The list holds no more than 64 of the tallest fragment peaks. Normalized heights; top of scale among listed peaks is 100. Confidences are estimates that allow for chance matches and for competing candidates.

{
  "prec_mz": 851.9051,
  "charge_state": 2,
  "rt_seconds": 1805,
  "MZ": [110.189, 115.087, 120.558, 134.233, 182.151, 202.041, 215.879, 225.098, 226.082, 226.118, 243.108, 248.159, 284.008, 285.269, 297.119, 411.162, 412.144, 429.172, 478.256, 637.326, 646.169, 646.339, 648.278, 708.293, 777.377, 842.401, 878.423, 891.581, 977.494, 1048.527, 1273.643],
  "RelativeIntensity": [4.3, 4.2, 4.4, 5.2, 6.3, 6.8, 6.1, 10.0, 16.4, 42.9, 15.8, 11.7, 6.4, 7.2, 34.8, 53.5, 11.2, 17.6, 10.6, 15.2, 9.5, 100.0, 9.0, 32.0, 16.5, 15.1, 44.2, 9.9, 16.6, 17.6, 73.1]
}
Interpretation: QNADPQAVTMPATETK isolated at M+1 - 90%
Mods: none; Chemical formula: C70H116N20O27S; Calculated monoisotopic mass: 1700.8039 Da; Species: Homo sapiens; Measured neutral mass: 1701.796 Da (M+1 peak)
Peak assignments: 248.159 [y2] | 478.256 [y4] | 646.339 [y6] | 777.377 [y7] | 878.423 [y8] | 977.494 [y9] | 1048.527 [y10] | 1273.643 [y12] | 637.326 [y12++] | 243.108 [b2] | 429.172 [b4] | 225.098 [b2-H2O] | 226.082 [b2-NH3] | 297.119 [b3-NH3] | 411.162 [b4-H2O] | 412.144 [b4-NH3] | 708.293 [b7-NH3] | 842.401 [precursor-H2O++] | 226.118 [int. PQ]

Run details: Organism(s): Homo sapiens. Digestion was done with trypsin. These are HCD spectra.